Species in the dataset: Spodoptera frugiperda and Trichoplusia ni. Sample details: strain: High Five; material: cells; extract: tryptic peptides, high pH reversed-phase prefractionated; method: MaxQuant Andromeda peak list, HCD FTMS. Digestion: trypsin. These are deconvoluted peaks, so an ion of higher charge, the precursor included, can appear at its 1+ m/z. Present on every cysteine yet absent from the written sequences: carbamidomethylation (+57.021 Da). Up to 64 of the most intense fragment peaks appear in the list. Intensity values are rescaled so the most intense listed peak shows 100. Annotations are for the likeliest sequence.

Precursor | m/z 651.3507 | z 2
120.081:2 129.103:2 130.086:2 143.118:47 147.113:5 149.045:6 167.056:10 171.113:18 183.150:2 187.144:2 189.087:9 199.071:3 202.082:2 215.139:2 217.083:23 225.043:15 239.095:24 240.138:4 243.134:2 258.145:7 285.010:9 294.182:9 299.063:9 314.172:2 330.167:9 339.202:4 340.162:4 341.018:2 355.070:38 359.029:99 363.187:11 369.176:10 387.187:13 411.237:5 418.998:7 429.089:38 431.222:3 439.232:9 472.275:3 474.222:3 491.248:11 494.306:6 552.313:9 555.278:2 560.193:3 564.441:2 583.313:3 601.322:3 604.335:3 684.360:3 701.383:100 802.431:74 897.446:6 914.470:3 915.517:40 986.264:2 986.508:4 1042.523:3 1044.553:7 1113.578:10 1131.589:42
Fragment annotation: y1 at 147.113, y3 at 363.187, y4 at 491.248, y5 at 604.335, y6 at 701.383, y7 at 802.431, y8 at 915.517, y9 at 1044.553, y10 at 1131.589, b2 at 171.113, b3 at 258.145, b4 at 387.187, b6 at 601.322, y1-H2O at 129.103, y1-NH3 at 130.086, y4-NH3 at 474.222, y6-NH3 at 684.360, y10-H2O at 1113.578, b3-H2O at 240.138, b4-H2O at 369.176, b6-H2O at 583.313, a2 at 143.118, int. LT-CO at 187.144, int. SE-CO at 189.087, int. SE-H2O at 199.071, int. LT at 215.139, int. SE at 217.083, int. EL at 243.134, int. ISE at 330.167, int. PLQ at 339.202, int. PLQSE at 555.278
Sequence: GISELTPLQSEK (almost certain, 99%)
Precursor mass error: -0.5 ppm
Share of listed intensity explained: 58%
Cleavages seen: 9 of 11
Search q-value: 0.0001
Order not shown by the fragments: G1-I2, S10-E11